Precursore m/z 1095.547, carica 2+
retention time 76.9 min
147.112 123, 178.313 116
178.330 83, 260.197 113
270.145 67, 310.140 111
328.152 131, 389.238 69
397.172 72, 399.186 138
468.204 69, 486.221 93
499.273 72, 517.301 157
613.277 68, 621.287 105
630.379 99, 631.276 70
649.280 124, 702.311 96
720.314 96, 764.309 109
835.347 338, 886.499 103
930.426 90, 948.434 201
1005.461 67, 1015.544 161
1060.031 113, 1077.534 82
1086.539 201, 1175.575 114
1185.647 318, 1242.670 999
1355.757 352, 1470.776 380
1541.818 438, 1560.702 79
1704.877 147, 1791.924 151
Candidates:
1. APTESYADIGGLEQQIQEIK	99%
Mods: none | Intensity explained: 91% | Bond coverage: 16 of 19 | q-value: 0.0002 | Precursor neutral mass: 2189.079 Da
Fragment ions: [(147.112, "y1"), (260.197, "y2"), (389.238, "y3"), (517.301, "y4"), (630.379, "y5"), (886.499, "y7"), (1015.544, "y8"), (1185.647, "y10"), (1242.670, "y11"), (1355.757, "y12"), (1470.776, "y13"), (1541.818, "y14"), (1704.877, "y15"), (1791.924, "y16"), (1060.031, "y19++"), (270.145, "b3"), (399.186, "b4"), (486.221, "b5"), (649.280, "b6"), (720.314, "b7"), (835.347, "b8"), (948.434, "b9"), (1005.461, "b10"), (1175.575, "b12"), (1560.702, "b15"), (468.204, "b5-H2O"), (631.276, "b6-H2O"), (702.311, "b7-H2O"), (930.426, "b9-H2O"), (621.287, "a6"), (1086.539, "precursor-H2O++"), (310.140, "internal-PTE-H2O"), (328.152, "internal-PTE")]

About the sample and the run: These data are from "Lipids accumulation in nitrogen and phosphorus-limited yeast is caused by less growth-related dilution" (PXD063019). Species in the dataset: Yarrowia lipolytica and Rhodotorula toruloides. Recorded for this sample: strain: IFO0880; material: cells; method: label-free data-dependent acquisition, Orbitrap Fusion Lumos. Protein cleavage by trypsin. Fragmentation | HCD.